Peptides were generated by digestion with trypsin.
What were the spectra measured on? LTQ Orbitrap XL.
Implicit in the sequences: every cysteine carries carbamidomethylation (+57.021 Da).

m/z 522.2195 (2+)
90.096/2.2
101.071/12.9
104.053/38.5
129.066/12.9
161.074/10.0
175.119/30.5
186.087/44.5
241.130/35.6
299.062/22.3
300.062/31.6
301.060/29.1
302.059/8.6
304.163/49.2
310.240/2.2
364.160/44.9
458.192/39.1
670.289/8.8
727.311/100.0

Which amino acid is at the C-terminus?
R, arginine.

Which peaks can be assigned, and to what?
{"101.07": "a2", "104.05": "Imm-M", "129.07": "b2", "175.12": "y1", "186.09": "b3", "304.16": "y2", "364.16": "y7++", "458.19": "y9++", "670.29": "y6", "727.31": "y7"}

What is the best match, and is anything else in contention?
GAGMGGGHDER [0.99]

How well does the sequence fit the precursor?
Calculation gives m/z 522.2198, hence an error of -0.6 ppm.